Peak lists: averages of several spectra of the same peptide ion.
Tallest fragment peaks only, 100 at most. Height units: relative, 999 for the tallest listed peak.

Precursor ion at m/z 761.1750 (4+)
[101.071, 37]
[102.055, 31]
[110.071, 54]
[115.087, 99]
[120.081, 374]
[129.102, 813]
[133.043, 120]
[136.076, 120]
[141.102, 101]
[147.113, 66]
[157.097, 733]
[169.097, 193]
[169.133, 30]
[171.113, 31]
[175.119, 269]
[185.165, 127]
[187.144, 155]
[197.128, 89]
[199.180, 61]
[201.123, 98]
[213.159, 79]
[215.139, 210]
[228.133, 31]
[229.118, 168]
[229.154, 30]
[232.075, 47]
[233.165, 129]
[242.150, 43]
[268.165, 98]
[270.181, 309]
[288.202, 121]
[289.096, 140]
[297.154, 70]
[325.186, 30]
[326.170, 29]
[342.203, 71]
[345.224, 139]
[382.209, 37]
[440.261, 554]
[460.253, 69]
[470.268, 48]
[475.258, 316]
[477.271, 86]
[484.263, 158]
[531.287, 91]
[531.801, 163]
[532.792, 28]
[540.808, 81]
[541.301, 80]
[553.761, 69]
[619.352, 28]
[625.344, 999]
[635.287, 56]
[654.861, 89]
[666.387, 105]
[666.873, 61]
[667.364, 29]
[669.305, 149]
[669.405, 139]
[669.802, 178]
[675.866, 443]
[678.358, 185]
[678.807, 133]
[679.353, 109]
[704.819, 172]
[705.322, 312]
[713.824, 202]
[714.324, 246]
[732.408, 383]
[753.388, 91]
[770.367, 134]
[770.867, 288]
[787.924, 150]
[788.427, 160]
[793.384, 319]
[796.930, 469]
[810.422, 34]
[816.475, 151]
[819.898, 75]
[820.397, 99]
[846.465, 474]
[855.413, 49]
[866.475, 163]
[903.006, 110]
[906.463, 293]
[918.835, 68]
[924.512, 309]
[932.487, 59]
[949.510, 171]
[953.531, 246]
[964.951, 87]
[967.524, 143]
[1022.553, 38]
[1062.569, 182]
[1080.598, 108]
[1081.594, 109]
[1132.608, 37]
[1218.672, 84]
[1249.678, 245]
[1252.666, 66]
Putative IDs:
* (+43.01)-ILPAVDKGDALTLVELTPAQHFTKPPAR: confident
Modified residues: carbamylation on the N-terminus | Monoisotopic mass: 3040.6710 Da | Explained intensity: 50% | Bonds covered: 12 of 27
Assignments: {"101.07": "imm Q", "102.06": "imm E", "110.07": "imm H", "120.08": "imm F", "129.10": "a_1", "141.10": "int. PA-CO", "157.10": "b_1", "169.10": "int. PA", "171.11": "int. AV", "175.12": "y_1", "185.17": "int. LV-CO", "187.14": "int. LT-CO", "197.13": "int. LT-H2O", "201.12": "int. VE-CO", "213.16": "int. LV", "215.14": "int. LT", "229.12": "int. VE", "268.17": "int. PAV", "270.18": "b_2", "297.15": "int. PAQ", "342.20": "int. LVE", "440.26": "y_4", "477.27": "y_8^2", "541.30": "y_9^2", "625.34": "y_11^2", "666.87": "b_13-H2O^2", "667.36": "b_13-H2O^2 M+1", "669.41": "y_6", "732.41": "y_13^2", "787.92": "y_14-H2O^2", "788.43": "y_14-H2O^2 M+1", "796.93": "y_14^2", "816.48": "y_7", "903.01": "y_16^2", "953.53": "y_8", "1081.59": "y_9", "1249.68": "y_11"}

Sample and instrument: The sample was obtained from Escherichia coli. Peptide fragmentation: HCD.